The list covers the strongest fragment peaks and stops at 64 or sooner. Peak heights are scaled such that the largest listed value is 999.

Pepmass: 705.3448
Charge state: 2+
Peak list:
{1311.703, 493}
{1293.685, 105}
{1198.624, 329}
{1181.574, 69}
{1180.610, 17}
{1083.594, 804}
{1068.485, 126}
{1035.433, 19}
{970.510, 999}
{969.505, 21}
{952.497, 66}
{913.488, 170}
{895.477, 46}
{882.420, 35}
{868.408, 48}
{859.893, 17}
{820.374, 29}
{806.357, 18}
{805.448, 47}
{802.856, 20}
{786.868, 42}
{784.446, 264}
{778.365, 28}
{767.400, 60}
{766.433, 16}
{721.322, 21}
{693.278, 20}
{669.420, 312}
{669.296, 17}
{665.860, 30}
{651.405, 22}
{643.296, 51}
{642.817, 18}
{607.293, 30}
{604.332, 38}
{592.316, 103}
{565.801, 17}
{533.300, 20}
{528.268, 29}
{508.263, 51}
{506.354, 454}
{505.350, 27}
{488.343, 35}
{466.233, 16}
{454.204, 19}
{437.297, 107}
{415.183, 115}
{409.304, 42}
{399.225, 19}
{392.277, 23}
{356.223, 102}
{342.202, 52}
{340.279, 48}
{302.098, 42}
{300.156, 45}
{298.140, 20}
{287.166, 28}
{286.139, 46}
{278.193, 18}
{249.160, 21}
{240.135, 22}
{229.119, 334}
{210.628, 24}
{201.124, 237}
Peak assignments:
y3 340.28
y5 604.33
y6 767.40
y7 882.42
y9 1068.49
y10 1181.57
b2 229.12
b3 342.20
b4 399.23
b5 528.27
b6 643.30
b7 806.36
y4-H3PO4 409.30
y5-H3PO4 506.35
y6-H3PO4 669.42
y7-H3PO4 784.45
y8-H3PO4 913.49
y9-H3PO4 970.51
y10-H3PO4 1083.59
y11-H3PO4 1198.62
a2 201.12
a7 778.37
int(DLG) 286.14
int(LGE) 300.16
int(GED) 302.10
int(DLGE) 415.18
int(PS(ph)GK(+4)) 454.20
Rank 1: LDLGEDYPS(ph)GK(+4)K(+4) (almost certain)
Mods: phosphorylation on S9, a SILAC label on K11 and a SILAC label on K12 | Molecular formula: C58H85[2H]8N14O24P | Calculated monoisotopic mass: 1408.6727 Da | Precursor mass error: +1.7 ppm | Share of listed intensity explained: 73% | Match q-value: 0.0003 | From protein: ATP-dependent RNA helicase DHX15 (DHX15, O43143) | Taxon: Homo sapiens | Precursor neutral mass: 1408.675 Da | Order not fixed by the main ion series: L1-D2, P8-S9, G10-K12

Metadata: Species of origin: Homo sapiens. The peptides result from digestion with trypsin. The mass spectrometer was Q Exactive HF-X. Processing: isotope clusters collapsed and converted to charge 1; other peaks left as measured.